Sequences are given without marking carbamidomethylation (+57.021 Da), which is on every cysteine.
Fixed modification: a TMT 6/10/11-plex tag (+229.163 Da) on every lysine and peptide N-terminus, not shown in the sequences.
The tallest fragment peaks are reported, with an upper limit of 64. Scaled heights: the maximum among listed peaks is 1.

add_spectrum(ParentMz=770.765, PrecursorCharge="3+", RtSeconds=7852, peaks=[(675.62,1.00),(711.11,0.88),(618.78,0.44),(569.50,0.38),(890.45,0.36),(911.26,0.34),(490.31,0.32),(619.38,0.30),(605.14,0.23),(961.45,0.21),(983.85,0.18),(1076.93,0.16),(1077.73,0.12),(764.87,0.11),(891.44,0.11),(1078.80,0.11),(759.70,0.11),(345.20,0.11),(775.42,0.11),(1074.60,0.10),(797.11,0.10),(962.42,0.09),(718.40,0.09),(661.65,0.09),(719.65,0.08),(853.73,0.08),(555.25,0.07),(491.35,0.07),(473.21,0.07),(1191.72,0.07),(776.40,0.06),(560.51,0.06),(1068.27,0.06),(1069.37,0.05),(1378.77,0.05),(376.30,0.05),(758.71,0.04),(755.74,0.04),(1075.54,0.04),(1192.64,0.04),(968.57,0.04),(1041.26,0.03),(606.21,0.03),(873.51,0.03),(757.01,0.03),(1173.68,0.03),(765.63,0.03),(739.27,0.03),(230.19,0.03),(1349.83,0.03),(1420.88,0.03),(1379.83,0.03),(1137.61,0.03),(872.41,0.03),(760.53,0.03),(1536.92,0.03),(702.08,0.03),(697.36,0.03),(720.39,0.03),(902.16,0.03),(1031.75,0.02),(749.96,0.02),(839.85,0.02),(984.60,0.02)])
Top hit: DGKYSQVLAN(deam)GLDNK (confidence 0.98)
Modifications: deamidation on N10; Molecular formula: C93[13C]12H171N22[15N]3O32; Monoisotopic mass: 2309.2836 Da; Explained intensity: 74%; Cleavages seen: 10 of 14; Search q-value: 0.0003
Peak labels: 376.30 y_1; 490.31 y_2; 605.14 y_3; 718.40 y_4; 775.42 y_5; 890.45 y_6; 961.45 y_7; 1074.60 y_8; 1173.68 y_9; 983.85 y_14^2; 345.20 b_1; 1137.61 b_6; 569.50 b_6^2; 618.78 b_7^2; 1349.83 b_8; 675.62 b_8^2; 1420.88 b_9; 711.11 b_9^2; 797.11 b_11^2; 853.73 b_12^2; 911.26 b_13^2; 872.41 y_6-H2O; 873.51 y_6-NH3; 702.08 b_9-H2O^2; 902.16 b_13-H2O^2; 764.87 prec-H2O^3; 491.35 y_2 isotope; 606.21 y_3 isotope; 891.44 y_6 isotope; 962.42 y_7 isotope; 1075.54 y_8 isotope

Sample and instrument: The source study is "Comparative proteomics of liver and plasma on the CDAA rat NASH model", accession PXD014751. This sample is of Rattus norvegicus origin. Experimental condition: strain: Han Wistar (RjHan:WI); time: 12 weeks on diet; diet: CDAA and CSAA animals mixed in one TMT plex. The protease used was trypsin. Spectra from Orbitrap Fusion Lumos, fragmentation method CID. Fragments were measured at unit resolution, so match them within 0.5 m/z.